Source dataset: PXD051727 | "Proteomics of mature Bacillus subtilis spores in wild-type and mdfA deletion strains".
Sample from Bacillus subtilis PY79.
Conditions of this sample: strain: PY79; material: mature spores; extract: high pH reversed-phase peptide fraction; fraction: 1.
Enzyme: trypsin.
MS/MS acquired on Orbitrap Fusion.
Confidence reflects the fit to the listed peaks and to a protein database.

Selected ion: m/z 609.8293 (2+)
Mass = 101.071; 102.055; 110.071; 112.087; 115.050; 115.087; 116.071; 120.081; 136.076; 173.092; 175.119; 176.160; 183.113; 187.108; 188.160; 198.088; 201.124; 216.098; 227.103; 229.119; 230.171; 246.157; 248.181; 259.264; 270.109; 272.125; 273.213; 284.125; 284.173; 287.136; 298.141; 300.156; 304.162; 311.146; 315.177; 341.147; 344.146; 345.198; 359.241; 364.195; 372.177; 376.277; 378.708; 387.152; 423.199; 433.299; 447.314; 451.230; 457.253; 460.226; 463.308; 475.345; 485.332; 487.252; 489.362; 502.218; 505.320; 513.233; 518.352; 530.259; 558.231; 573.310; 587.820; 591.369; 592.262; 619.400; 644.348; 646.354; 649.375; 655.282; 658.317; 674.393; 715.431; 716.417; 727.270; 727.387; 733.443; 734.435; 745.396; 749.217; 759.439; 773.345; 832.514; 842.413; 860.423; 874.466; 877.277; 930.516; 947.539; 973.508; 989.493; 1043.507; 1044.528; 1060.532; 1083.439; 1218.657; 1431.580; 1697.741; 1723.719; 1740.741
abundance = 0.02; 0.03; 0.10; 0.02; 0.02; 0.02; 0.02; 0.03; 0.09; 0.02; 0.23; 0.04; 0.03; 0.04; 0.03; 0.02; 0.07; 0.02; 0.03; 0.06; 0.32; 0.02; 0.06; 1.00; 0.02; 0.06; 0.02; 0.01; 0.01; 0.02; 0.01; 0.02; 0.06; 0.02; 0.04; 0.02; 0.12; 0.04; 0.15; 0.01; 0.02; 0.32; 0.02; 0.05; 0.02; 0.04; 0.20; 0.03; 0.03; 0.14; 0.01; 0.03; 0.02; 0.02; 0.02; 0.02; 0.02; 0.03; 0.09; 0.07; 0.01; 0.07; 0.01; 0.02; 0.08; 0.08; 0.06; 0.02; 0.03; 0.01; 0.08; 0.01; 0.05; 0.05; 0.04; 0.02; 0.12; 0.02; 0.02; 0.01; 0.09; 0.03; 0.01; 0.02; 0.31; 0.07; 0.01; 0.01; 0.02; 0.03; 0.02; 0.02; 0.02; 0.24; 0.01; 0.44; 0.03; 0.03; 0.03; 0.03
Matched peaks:
175.119 y1 +R
246.157 y2 +A
359.241 y3 +I
646.354 y6 +ATD
759.439 y7 +I
874.466 y8 +D
345.198 b1 +(+229.16)-D
460.226 b2 +D
573.310 b3 +I
644.348 b4 +A
745.396 b5 +T
860.423 b6 +D
973.508 b7 +I
727.387 b5-H2O
842.413 b6-H2O
1218.657 precursor
300.156 int. DIA
112.087 imm(R-NH3)
230.171 cleaved tag
Sequence: (+229.16)-DDIATDIAR (confidence 99%)
PTMs: a TMT 6/10/11-plex tag on the N-terminus | Explained intensity: 32% | Backbone bonds with an ion: 8 of 8 | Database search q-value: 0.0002 | Species: Bacillus subtilis | Stretches of unproven order: none